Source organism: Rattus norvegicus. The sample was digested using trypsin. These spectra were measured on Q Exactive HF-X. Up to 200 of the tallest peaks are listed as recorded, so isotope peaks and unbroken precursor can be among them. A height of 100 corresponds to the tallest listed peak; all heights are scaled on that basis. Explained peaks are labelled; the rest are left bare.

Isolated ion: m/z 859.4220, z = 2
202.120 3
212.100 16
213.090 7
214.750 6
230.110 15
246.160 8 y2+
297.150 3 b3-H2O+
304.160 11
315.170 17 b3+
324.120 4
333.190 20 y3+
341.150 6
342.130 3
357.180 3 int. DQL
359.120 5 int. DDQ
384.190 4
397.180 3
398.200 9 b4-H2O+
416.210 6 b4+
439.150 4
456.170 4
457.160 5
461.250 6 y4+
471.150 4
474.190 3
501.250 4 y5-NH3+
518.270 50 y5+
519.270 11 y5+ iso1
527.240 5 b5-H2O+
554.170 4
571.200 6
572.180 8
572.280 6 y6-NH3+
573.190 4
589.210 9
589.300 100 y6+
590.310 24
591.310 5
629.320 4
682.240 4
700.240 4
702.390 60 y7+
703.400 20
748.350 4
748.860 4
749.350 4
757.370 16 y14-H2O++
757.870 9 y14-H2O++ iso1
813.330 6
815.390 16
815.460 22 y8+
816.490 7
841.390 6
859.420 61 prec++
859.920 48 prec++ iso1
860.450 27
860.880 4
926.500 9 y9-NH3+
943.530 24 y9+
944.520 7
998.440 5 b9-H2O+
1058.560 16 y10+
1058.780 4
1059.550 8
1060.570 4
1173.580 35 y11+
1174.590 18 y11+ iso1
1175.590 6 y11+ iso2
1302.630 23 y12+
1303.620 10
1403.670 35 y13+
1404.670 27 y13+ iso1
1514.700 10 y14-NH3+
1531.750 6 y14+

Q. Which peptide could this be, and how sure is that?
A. SVQTEDDQLIAGQSAR 99%